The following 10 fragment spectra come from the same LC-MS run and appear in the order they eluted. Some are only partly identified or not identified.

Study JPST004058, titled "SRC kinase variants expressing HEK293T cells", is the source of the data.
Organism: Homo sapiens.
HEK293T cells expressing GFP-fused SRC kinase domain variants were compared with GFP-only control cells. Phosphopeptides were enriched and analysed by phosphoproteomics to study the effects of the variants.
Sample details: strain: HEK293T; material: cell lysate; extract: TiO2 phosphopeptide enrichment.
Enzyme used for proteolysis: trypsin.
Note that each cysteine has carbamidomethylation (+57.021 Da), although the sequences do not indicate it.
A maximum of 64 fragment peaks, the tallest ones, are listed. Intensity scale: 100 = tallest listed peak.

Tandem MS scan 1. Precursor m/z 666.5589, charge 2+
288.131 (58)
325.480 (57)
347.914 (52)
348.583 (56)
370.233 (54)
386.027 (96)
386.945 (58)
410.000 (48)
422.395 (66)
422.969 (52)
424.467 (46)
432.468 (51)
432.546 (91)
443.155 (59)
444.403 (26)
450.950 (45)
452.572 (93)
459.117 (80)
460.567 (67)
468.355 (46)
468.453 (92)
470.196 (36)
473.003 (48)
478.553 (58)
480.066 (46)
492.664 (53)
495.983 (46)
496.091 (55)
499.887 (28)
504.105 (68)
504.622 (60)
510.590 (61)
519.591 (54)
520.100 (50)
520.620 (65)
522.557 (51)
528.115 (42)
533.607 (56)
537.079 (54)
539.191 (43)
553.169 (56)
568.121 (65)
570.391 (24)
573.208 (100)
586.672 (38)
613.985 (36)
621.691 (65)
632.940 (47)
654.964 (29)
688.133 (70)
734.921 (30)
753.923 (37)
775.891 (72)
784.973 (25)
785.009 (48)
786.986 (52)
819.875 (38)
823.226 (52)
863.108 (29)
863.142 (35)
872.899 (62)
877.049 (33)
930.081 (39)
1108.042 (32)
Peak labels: no assignments
Best hit: not identified

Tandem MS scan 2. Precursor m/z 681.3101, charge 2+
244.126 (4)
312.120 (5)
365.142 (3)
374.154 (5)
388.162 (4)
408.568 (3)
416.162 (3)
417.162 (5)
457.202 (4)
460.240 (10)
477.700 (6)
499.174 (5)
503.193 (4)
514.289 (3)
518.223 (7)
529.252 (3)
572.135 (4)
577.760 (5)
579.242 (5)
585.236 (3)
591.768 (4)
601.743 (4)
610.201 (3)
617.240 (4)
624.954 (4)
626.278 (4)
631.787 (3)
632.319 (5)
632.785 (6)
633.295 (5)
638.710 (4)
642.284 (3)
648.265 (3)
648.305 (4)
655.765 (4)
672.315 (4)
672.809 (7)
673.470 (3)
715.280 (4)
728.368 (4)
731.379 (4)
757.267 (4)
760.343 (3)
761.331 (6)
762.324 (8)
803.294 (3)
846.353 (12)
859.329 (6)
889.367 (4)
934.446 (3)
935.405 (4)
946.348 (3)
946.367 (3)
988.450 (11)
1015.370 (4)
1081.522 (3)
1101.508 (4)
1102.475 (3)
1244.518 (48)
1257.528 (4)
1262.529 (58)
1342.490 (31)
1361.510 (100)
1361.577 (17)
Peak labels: no assignments
Best hit: unidentified

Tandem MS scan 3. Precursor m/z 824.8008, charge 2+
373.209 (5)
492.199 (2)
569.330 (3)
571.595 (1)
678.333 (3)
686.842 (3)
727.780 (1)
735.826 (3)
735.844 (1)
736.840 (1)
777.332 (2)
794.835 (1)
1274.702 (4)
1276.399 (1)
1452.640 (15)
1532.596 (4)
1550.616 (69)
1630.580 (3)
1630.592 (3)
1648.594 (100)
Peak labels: no assignments
Best hit: unassigned

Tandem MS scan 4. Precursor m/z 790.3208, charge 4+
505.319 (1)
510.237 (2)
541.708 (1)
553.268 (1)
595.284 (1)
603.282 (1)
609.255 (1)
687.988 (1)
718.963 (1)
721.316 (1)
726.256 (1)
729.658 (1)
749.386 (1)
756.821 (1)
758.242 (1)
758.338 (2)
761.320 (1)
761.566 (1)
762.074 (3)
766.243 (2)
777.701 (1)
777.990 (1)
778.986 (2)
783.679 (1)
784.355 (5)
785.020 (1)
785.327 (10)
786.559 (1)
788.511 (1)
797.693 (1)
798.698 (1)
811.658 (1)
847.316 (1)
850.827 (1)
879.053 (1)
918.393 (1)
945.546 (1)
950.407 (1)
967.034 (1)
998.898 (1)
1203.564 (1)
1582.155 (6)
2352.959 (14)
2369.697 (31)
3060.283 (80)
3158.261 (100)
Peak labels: no assignments
Best hit: unidentified

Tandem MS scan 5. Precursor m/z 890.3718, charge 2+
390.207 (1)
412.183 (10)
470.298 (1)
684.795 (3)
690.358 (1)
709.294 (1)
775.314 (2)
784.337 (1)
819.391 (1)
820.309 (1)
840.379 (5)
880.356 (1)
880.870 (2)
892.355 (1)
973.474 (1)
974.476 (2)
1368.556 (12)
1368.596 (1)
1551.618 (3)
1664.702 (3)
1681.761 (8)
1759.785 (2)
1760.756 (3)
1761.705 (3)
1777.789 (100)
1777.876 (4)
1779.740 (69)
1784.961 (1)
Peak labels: no assignments
Best hit: no reliable match

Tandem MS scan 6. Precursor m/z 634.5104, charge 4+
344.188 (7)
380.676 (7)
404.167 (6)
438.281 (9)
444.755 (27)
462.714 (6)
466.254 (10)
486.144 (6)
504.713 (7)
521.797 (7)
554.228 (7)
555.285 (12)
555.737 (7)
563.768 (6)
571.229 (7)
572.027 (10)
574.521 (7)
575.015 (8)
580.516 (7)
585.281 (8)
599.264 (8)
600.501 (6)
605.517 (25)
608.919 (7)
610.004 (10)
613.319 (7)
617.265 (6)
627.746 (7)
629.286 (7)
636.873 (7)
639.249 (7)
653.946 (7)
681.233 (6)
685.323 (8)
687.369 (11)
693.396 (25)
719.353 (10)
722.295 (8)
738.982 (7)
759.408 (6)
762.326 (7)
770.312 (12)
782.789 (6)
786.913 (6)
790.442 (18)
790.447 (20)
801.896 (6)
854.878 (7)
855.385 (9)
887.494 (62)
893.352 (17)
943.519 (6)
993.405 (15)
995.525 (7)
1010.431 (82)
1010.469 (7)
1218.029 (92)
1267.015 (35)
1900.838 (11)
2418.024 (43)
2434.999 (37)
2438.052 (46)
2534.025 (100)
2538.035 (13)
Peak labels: no assignments
Best hit: no peptide assigned

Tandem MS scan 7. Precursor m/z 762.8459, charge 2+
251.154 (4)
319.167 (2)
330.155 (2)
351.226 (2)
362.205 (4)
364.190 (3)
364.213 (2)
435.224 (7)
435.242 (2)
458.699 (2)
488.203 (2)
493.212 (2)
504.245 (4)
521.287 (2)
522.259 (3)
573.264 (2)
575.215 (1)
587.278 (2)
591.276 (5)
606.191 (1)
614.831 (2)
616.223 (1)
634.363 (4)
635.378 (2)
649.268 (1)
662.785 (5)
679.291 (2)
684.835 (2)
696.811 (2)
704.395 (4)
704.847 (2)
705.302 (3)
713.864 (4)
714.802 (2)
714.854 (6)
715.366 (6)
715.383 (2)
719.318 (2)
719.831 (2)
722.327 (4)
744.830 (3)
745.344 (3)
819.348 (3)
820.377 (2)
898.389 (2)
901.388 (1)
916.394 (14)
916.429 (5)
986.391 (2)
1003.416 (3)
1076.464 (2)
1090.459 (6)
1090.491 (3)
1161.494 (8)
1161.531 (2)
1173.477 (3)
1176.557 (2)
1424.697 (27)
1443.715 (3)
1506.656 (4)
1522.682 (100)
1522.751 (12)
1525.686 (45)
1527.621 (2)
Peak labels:
- 575.215: y4+
- 713.864: prec-H3PO4++
Best hit: LADYYPINS(+79.97)NFK
How sure: outside chance, 35%
Alternative assignments: LADYY(+79.97)PINSNFK [outside chance, 10%]; LADY(+79.97)YPINSNFK [outside chance, 5%]
Localization is not certain.

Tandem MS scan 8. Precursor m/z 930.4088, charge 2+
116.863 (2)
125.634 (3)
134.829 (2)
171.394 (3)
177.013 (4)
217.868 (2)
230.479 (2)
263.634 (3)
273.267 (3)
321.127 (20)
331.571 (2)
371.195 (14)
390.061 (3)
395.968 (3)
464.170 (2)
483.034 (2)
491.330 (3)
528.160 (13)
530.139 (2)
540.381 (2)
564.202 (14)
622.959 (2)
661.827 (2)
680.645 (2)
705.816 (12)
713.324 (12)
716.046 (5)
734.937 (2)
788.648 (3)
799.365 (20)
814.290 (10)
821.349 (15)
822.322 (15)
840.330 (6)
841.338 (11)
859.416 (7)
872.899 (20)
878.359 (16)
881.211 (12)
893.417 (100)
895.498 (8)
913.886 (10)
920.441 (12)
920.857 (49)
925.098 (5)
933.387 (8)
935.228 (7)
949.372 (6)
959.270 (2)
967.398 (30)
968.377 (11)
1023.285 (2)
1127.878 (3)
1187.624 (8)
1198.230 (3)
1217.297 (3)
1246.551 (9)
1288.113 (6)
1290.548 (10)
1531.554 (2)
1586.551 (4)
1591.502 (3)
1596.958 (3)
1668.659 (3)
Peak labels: no assignments
Best hit: unassigned

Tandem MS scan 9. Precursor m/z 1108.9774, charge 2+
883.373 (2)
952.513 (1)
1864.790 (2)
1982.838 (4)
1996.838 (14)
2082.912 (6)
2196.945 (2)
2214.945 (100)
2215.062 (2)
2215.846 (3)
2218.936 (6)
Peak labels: no assignments
Best hit: no reliable match

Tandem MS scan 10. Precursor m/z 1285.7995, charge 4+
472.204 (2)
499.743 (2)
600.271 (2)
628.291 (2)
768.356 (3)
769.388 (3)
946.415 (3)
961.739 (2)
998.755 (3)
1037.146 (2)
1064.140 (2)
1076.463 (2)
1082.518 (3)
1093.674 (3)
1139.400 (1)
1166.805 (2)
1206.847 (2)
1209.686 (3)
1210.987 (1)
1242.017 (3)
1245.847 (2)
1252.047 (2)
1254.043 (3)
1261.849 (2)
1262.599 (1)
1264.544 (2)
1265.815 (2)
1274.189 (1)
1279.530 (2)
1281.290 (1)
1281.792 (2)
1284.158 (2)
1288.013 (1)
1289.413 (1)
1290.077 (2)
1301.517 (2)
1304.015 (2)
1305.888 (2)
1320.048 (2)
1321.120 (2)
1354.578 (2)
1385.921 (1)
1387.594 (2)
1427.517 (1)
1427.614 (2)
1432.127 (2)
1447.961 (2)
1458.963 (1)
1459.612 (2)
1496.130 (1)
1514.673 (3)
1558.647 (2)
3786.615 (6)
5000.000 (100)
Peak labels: no assignments
Best hit: not identified